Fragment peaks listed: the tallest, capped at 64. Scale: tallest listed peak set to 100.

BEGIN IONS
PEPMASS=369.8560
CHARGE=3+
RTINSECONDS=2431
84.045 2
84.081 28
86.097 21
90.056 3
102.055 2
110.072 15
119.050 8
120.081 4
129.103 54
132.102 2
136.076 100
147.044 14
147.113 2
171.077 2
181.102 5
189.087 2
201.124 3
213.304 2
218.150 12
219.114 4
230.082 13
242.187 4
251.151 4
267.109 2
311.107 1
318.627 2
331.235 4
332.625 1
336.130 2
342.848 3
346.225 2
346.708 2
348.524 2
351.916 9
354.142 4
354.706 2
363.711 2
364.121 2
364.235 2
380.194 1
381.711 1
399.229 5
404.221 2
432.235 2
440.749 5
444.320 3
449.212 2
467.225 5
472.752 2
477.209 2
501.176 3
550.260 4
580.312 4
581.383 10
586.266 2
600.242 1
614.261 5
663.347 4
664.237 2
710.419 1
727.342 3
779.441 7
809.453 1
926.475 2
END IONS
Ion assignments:
90.056 → y1
218.150 → y2
331.235 → y3
444.320 → y4
581.383 → y5
710.419 → y6
399.229 → y7^2+
472.752 → y8^2+
311.107 → b2
664.237 → b5
332.625 → b5^2+
201.124 → y2-17
346.708 → y6-18^2+
779.441 → y7-18
926.475 → y8-18
440.749 → y8-64^2+
600.242 → b5-64
348.524 → p-64^3+
242.187 → internal LK
251.151 → internal HL
267.109 → internal EH
336.130 → internal SEH-18
354.142 → internal SEH
364.121 → internal M(+15.99)SE
364.235 → internal HLL
380.194 → internal EHL
467.225 → internal SEHL
501.176 → internal M(+15.99)SEH
84.045 → imm. E-18
84.081 → imm. K-17
86.097 → imm. L/I
102.055 → imm. E
110.072 → imm. H
136.076 → imm. Y
Interpretation: YM(+15.99)SEHLLKA, 99%
Modified residues: oxidation on M2; Molecular formula: C49H78N12O15S; Calculated monoisotopic mass: 1106.5430 Da; Precursor mass error: +2.8 ppm; Matched intensity: 62%; From protein: Serine/threonine-protein kinase PLK1 (PLK1, P53350); Position in protein: 485-493

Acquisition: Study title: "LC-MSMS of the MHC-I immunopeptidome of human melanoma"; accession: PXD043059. Organism(s): Homo sapiens. Sample details: extract: MHC class I immunoprecipitated peptides. Keep in mind that nobody digested this sample with a protease before measuring it. What were the spectra measured on? orbitrap.